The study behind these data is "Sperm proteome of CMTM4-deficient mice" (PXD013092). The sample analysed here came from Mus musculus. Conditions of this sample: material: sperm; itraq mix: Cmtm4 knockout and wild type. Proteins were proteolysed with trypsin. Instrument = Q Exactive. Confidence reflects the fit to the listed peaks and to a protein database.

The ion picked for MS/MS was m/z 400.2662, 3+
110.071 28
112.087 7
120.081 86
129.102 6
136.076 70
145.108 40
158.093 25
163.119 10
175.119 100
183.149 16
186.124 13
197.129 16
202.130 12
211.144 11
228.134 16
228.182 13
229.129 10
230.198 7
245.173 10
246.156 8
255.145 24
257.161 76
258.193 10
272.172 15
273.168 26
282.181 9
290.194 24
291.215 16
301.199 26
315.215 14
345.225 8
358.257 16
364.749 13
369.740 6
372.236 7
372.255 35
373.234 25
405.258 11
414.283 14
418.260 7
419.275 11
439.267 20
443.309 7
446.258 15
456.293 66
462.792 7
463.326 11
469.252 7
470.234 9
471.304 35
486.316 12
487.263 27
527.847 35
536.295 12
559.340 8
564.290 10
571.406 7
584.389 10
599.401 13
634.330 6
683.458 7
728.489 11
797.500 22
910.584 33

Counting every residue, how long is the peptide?
8 residues.

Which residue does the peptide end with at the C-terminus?
That is arginine (R).

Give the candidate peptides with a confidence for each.
[+144.1021]-LNVK[+144.1021]PLAR (confidence 99%)

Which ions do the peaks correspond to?
112.087 → Imm-R-NH3
145.108 → cleaved tag
158.093 → y1-NH3
175.119 → y1
229.129 → y2-NH3
230.198 → a1
246.156 → y2
258.193 → b1
282.181 → internal PLA
364.749 → y5++
372.236 → b2
372.255 → b4++
414.283 → y6++
439.267 → y4-NH3
443.309 → a3
456.293 → y4
462.792 → y7-NH3++
471.304 → b3
486.316 → internal NVK[+144.1021]
728.489 → y5